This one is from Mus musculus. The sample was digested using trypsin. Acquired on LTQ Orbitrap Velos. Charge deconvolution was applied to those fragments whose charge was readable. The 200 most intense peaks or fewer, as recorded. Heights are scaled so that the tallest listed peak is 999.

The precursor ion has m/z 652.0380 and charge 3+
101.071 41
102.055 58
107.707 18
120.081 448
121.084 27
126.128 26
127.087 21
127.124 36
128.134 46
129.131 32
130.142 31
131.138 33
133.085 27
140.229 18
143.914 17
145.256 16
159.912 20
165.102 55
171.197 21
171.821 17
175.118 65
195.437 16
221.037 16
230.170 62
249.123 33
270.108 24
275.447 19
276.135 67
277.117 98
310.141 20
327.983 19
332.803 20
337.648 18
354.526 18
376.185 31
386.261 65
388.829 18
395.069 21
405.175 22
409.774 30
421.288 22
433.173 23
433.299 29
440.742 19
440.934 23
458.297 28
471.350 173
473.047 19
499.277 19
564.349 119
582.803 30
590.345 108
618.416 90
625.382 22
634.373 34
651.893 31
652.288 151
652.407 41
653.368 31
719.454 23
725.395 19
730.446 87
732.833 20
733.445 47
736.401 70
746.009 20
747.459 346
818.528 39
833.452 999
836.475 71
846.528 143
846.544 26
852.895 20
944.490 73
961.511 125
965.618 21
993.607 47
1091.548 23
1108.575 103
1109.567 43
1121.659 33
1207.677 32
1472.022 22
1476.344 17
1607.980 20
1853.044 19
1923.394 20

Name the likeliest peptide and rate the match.
LK(tmt)FEVFQPGDYIIR
Confidence in the match: 0.99
Other candidates: none in contention

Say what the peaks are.
y7 at 833.45 | F immonium at 120.08 | b4 at 747.46 | b2 at 471.35 | b5 at 846.53 | y8 at 961.51 | y4 at 564.35 | y9 at 1108.58 | int FE at 277.12 | b3 at 618.42 | y8-NH3 at 944.49 | y6 at 736.40 | int FQ at 276.14 | y1 at 175.12 | intact tag at 230.17 | E immonium at 102.06 | b6 at 993.61 | int K(tmt)FEV at 733.45 | tag reporter at 128.13 | Q immonium at 101.07 | tag reporter at 127.12 | int K(tmt)FE at 634.37 | tag reporter at 131.14 | b7 at 1121.66 | int FE-CO at 249.12 | tag reporter at 129.13 | int FEV at 376.19 | tag reporter at 130.14 | F immonium iso1 at 121.08 | tag reporter at 126.13 | int PGD at 270.11 | int PGDY at 433.17 | y9-NH3 at 1091.55

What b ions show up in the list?
b2, b3, b4, b5, b6 and b7.